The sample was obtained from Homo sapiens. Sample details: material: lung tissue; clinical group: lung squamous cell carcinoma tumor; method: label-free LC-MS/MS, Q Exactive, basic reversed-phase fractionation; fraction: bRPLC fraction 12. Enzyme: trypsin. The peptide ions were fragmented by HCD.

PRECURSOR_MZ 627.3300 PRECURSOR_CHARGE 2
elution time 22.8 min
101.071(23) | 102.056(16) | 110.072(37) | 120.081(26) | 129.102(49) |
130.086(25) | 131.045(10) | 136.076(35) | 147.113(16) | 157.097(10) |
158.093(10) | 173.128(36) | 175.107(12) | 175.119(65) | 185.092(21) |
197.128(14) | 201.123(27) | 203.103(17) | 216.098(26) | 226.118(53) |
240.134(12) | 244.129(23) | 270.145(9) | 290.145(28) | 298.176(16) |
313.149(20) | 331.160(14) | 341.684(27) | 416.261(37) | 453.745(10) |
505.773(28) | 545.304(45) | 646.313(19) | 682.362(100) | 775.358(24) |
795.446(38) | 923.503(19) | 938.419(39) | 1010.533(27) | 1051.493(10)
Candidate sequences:
1. (carb)-SLSQIHEAAVR, probability 0.90
Monoisotopic mass: 1252.6524 Da
Cleavages seen: 8 of 10
Source protein: Myoferlin (MYOF, Q9NZM1)
Ion assignments: [(101.071, "imm Q"), (102.056, "imm E"), (110.072, "imm H"), (131.045, "b1"), (158.093, "y1-NH3"), (173.128, "internal LS-CO"), (175.119, "y1"), (201.123, "internal LS"), (216.098, "internal SQ"), (226.118, "b2-H2O"), (244.129, "b2"), (313.149, "b3-H2O"), (331.160, "b3"), (341.684, "y6(2+)"), (416.261, "y4"), (453.745, "y8-NH3(2+)"), (505.773, "y9(2+)"), (545.304, "y5"), (682.362, "y6"), (795.446, "y7"), (923.503, "y8"), (1010.533, "y9")]